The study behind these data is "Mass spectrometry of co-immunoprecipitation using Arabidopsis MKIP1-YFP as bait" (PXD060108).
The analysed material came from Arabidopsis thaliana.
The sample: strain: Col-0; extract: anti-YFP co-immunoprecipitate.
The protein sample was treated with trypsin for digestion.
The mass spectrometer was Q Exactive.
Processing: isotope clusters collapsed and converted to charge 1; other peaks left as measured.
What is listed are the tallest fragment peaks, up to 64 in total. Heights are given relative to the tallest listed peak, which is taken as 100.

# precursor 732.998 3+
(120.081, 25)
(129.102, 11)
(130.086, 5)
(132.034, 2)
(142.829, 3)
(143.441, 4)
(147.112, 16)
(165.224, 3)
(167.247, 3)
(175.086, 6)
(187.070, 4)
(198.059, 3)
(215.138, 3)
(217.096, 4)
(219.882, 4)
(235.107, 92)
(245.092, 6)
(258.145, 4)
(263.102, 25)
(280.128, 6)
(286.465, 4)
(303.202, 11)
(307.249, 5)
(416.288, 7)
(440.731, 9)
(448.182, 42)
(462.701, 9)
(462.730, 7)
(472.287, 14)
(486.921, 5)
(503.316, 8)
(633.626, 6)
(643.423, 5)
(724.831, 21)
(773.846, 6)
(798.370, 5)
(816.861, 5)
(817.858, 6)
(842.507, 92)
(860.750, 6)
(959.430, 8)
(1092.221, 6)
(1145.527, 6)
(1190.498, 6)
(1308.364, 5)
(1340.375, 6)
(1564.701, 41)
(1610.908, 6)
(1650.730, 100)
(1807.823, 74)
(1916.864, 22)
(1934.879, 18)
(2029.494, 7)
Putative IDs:
1. DFQGVSPSSFDGNGNYSIGVK plus a sodium ion in place of a proton (+21.982 Da), site not determined	40%
Precursor neutral mass: 2195.972 Da
Peak assignments: y1 +K (147.112), y3 +GV (303.202), y4 +I (416.288), y5 +S (503.316), y16 (1650.730), y19 +QGV (1934.879), b2 +DF (263.102), b4 +QG (448.182), y1-H2O (129.102), y1-NH3 (130.086), y15-NH3^2 (773.846), y16-H2O^2 (816.861), y19-H2O (1916.864), y19-NH3^2 (959.430), b2-H2O (245.092), a2 (235.107), int SIG (258.145), F immonium (120.081)